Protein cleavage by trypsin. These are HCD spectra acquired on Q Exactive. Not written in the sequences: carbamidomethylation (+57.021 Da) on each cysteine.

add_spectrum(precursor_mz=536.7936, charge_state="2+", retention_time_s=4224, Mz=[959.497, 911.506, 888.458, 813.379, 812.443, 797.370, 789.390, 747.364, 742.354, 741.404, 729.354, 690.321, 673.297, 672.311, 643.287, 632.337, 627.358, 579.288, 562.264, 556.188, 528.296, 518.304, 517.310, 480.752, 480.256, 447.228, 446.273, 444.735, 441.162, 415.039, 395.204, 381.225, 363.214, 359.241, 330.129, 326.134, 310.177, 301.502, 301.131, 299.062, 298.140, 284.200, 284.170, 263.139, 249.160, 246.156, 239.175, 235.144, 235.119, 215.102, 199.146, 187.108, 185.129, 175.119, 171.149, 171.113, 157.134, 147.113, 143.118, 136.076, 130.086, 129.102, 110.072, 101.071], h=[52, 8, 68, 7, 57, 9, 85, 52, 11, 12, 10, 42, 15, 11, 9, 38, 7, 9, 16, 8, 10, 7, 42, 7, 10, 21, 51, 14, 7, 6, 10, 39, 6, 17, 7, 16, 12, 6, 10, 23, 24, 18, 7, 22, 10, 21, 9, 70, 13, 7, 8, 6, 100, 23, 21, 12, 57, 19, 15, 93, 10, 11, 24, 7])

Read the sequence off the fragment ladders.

Precursor m/z 536.7936, charge 2+, neutral mass 1071.573 Da.

In the y series, reading runs from the C-terminus and begins at water plus a proton (19.018):
y1 147.113: +128.095 = K
y2 310.177: +163.064 = Y
y4 562.264: +252.087 = possibly D + H (order not shown)
y5 690.321: +128.057 = Q
y6 789.390: +99.069 = V
y7 888.458: +99.068 = V
y8 959.497: +71.039 = A
The gap from the last y ion to the whole peptide (MH+) is 113.08, which corresponds to L/I

b ions, from the N-terminus, starting at a proton (1.007):
b2 185.129: +184.122 = possibly A + L/I (order not shown)
b3 284.200: +99.071 = V

Combined: LAVVQ[252.087 Da]YK. These steps give only the mass of each gap. I and L are not distinguished.

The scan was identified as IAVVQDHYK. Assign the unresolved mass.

252.087 = DH (calculated 252.086)
Its calculated mass is 1071.571 Da, and the precursor gives 1071.573.

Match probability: 99%
Marked peaks:
imm Q	101.07
imm H	110.07
y1-18	129.10
y1-17	130.09
imm Y	136.08
internal-AV-28	143.12
y1	147.11
a2	157.13
internal-AV	171.11
internal-VV-28	171.15
b2	185.13
internal-VV	199.15
b3	284.20
internal-HY	301.13
y2	310.18
y7^2	444.74
y8^2	480.26
y4	562.26
y5-18	672.31
y5-17	673.30
y5	690.32
y6	789.39
y7	888.46
y8	959.50